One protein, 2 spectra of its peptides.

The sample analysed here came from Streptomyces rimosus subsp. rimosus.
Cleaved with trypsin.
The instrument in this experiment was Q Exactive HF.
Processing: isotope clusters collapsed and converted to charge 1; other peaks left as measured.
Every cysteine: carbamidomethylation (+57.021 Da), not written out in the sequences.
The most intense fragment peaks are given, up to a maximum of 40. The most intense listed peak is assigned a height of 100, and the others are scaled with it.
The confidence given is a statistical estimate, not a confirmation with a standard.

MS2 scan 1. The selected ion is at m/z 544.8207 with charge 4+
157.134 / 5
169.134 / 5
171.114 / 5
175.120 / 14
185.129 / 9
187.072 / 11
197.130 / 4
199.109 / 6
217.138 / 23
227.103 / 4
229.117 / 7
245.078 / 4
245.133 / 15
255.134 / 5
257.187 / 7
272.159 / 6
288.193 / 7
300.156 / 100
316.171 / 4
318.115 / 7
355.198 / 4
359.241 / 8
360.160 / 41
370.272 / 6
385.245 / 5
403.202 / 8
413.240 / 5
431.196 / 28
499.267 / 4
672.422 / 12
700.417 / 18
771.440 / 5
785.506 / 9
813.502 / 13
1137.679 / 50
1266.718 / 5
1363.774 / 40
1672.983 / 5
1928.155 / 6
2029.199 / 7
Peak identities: y1 (175.120), y3 (359.241), y7 (771.440), y10 (1137.679), y11 (1266.718), y12 (1363.774), y15 (1672.983), y17 (1928.155), y18 (2029.199), b6 (700.417), b7 (813.502), a6 (672.422), a7 (785.506), int. DLA (300.156)
Call: FTVRPVLPEPLRPLSDLAR
Match probability: 0.99

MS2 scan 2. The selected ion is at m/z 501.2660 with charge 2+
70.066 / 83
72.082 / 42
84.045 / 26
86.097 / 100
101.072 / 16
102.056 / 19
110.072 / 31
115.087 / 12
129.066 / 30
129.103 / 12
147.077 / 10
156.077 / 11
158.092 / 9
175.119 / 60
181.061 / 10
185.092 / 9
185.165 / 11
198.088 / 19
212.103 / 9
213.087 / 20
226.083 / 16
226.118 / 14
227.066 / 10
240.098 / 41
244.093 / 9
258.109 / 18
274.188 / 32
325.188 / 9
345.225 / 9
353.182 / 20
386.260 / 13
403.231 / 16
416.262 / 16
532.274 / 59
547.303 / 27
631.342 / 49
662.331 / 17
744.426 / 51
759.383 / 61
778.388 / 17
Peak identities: y1 (175.119), y2 (274.188), y3 (403.231), y4 (532.274), y5 (631.342), y6 (744.426), b2 (258.109), y1-NH3 (158.092), b2-H2O (240.098), b3-H2O (353.182), a1 (102.056), immonium V (72.082), immonium E-H2O (84.045), immonium L/I (86.097), immonium Q (101.072)
Call: EQLVEEVR
Match probability: 0.99

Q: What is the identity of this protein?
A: glycogen phosphorylase (malP, A0ABY3YXX4).

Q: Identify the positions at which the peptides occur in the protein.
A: FTVRPVLPEPLRPLSDLAR (7-25), EQLVEEVR (489-496).

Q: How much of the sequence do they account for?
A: covered=27; length=905 residues; coverage=3%